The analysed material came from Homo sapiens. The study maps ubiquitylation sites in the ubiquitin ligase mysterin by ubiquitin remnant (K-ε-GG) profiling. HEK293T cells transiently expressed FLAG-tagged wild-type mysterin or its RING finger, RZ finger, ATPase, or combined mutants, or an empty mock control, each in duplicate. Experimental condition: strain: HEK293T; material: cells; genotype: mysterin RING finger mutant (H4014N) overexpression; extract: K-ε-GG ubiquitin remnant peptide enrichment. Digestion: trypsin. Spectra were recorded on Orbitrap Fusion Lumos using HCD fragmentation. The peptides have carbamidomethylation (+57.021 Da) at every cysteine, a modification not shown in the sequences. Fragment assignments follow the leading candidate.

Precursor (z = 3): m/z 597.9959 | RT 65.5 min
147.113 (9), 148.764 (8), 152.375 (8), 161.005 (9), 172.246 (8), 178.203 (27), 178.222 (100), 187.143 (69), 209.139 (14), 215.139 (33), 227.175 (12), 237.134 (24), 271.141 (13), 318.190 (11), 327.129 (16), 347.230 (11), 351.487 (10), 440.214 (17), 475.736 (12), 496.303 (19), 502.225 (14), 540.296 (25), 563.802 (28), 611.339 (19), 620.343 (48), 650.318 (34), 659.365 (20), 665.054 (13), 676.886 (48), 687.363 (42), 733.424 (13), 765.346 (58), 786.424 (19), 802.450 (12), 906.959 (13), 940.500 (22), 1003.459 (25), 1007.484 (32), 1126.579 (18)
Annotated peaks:
- 327.129: b3
- 440.214: b4
- 496.303: y4
- 563.802: y9^2
- 611.339: y10-H2O^2
- 620.343: y10^2
- 676.886: y11^2
- 733.424: y12^2
- 940.500: y7
Candidates: {"DPNLLLSVSK[+114.0429]DHALR": "probable"}
Elemental formula: C77H130N24O25
Theoretical neutral mass: 1790.9639 Da
Precursor error: +1.1 ppm
Share of listed intensity explained: 25%
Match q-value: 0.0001
Source protein: Polycomb protein EED (EED, O75530)
Protein positions: 202-216
Organism: Homo sapiens
Order not shown by the fragments: D1-N3, S7-V8, S9-D11, H12-R15